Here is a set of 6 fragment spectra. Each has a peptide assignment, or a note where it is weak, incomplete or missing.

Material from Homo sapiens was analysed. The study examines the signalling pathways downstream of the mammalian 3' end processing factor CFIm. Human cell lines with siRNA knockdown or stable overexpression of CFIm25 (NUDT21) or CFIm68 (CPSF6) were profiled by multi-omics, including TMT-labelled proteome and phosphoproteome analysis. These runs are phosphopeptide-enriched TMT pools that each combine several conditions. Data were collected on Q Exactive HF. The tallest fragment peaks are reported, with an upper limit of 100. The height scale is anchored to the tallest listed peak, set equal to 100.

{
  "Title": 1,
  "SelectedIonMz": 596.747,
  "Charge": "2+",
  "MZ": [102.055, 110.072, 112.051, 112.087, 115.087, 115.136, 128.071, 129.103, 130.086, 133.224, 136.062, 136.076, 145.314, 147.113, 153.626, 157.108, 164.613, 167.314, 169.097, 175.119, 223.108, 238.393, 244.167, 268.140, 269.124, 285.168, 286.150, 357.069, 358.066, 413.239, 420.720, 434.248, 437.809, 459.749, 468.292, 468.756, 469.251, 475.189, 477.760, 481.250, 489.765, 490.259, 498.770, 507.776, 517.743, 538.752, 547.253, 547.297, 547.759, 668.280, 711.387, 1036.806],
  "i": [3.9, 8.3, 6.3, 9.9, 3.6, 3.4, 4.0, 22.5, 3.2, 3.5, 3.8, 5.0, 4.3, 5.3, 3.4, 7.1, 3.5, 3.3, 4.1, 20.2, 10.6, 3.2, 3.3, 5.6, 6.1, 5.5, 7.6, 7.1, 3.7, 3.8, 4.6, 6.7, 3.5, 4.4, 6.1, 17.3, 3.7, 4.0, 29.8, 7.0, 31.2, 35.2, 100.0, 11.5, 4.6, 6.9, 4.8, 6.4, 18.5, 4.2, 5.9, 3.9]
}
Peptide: no peptide assigned

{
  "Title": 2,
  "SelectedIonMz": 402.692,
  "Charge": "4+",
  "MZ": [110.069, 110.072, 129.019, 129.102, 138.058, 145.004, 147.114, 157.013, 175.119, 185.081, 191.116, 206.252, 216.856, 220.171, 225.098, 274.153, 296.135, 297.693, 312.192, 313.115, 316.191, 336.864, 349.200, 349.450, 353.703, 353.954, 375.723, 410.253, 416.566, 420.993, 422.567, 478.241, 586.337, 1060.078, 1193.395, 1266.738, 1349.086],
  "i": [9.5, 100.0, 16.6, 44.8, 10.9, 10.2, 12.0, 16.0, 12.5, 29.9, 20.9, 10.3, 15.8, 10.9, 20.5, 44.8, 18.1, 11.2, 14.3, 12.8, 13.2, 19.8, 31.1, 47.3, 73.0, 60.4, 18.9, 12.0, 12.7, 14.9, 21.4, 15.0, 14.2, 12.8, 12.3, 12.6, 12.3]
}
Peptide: none found

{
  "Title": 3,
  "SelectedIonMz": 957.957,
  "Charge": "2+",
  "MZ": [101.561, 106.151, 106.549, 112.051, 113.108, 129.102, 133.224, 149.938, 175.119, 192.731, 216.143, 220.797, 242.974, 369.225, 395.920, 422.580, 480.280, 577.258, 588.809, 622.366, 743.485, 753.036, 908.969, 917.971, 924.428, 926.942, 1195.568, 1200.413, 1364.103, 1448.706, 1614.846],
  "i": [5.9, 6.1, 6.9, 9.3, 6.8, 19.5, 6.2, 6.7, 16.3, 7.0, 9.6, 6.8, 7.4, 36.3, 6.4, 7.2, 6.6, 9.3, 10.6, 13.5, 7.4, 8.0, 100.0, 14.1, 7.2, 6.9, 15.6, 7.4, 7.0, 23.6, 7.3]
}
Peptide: no peptide assigned

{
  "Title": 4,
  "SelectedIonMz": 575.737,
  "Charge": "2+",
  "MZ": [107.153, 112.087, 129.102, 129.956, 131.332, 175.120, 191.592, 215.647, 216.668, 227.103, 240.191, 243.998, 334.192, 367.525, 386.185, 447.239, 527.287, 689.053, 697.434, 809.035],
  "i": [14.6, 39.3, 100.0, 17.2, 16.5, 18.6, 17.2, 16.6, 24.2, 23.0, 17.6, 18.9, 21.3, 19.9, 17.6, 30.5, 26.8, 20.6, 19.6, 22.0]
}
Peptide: no peptide assigned

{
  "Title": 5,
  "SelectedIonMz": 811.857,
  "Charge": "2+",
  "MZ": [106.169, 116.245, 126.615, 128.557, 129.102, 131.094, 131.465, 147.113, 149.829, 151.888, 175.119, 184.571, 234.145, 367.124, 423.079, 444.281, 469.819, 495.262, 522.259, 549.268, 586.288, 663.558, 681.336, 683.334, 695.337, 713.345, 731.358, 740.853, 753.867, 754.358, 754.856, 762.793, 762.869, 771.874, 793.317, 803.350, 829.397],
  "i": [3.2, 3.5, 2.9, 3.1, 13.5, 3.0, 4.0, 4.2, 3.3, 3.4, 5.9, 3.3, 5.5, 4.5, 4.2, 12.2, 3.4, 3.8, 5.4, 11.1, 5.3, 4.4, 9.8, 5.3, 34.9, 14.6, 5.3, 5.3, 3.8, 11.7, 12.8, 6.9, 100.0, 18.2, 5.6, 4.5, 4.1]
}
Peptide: not identified

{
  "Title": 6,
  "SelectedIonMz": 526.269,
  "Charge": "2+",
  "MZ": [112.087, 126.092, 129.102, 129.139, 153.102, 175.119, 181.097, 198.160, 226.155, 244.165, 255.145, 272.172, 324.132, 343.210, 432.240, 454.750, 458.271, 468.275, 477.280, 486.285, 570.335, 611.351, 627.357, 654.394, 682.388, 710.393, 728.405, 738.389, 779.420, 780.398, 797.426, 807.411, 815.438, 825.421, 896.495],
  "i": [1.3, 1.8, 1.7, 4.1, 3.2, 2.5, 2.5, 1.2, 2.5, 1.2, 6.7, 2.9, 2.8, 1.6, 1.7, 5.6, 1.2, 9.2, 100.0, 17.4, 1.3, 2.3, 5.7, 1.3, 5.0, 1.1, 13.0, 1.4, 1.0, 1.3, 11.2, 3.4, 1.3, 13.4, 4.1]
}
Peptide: no reliable match